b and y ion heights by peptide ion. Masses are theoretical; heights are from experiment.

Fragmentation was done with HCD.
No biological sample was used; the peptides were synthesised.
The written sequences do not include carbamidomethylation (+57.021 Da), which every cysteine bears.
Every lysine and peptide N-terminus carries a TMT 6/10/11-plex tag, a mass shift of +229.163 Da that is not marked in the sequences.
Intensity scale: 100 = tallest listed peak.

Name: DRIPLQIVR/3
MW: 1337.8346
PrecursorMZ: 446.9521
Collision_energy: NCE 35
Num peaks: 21
175.12 76 y1
251.15 80 b2^2+
274.19 12 y2
307.69 7 b3^2+
345.20 15 b1
356.22 5 b4^2+
363.24 12 y6^2+
387.27 24 y3
412.76 22 b5^2+
476.79 100 b6^2+
497.83 27 y8^2+
501.30 5 b2
515.33 59 y4
533.33 32 b7^2+
582.87 15 b8^2+
628.41 32 y5
725.47 71 y6
824.52 5 b5
838.55 15 y7
952.58 12 b6
1065.66 2 b7

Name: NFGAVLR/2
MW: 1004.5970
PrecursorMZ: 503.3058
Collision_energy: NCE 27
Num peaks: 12
175.12 100 y1
288.20 3 y2
344.21 18 b1
387.27 2 y3
458.31 2 y4
491.28 8 b2
515.33 12 y5
548.30 5 b3
619.34 38 b4
662.40 12 y6
718.41 63 b5
831.49 42 b6

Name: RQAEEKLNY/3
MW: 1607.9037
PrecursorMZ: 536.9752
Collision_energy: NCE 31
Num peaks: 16
182.08 68 y1
193.64 16 b1^2+
257.67 16 b2^2+
293.19 20 b3^2+
296.12 36 y2
357.71 40 b4^2+
386.27 16 b1
422.23 44 b5^2+
600.86 72 b6^2+
657.40 56 b7^2+
714.42 100 b8^2+
766.47 36 y4
843.45 28 b5
895.51 48 y5
1024.55 16 y6
1095.59 16 y7

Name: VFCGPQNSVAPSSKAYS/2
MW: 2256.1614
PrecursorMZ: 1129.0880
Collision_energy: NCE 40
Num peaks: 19
329.24 100 b1
476.31 51 b2
636.34 48 b3
693.36 38 b4
697.41 16 y4
784.44 17 y5
790.41 4 b5
871.47 8 y6
918.47 18 b6
959.52 7 b14^2+
968.53 83 y7
1032.51 26 b7
1039.56 37 y8
1119.55 33 b8
1138.63 9 y9
1218.61 21 b9
1225.66 10 y10
1289.65 16 b10
1339.71 6 y11

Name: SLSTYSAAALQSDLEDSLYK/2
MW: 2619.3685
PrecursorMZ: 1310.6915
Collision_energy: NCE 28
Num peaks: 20
376.28 60 y1
430.29 20 b2
517.32 20 b3
539.34 40 y2
618.37 20 b4
739.46 100 y4
781.43 40 b5
854.48 20 y5
868.46 40 b6
939.50 40 b7
1010.54 60 b8
1081.57 60 b9
1096.61 40 y7
1194.66 40 b10
1298.67 40 y9
1322.72 20 b11
1426.73 40 y10
1524.77 20 b13
1539.81 20 y11
1610.85 20 y12

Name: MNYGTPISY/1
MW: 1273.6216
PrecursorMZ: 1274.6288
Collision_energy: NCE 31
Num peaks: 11
269.11 3 y2
361.21 19 b1
475.25 36 b2
479.25 10 y4
580.30 2 y5
638.32 30 b3
695.34 60 b4
796.39 100 b5
893.44 4 b6
1006.52 23 b7
1093.55 10 b8

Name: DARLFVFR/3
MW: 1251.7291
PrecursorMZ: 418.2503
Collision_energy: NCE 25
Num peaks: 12
175.12 5 y1
286.67 7 b3^2+
322.19 3 y2
345.20 48 b1
416.23 2 b2
416.75 2 b5^2+
421.26 5 y3
454.78 100 y7^2+
466.28 7 b6^2+
539.82 7 b7^2+
568.32 6 y4
681.41 5 y5

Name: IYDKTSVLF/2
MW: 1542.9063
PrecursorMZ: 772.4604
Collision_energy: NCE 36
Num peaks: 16
166.09 2 y1
279.17 4 y2
343.25 26 b1
489.80 13 b4^2+
506.32 10 b2
540.33 19 b5^2+
583.84 100 b6^2+
621.34 56 b3
633.38 95 b7^2+
689.92 66 b8^2+
923.58 33 y6
978.60 3 b4
1038.60 10 y7
1166.68 4 b6
1201.67 27 y8
1265.75 2 b7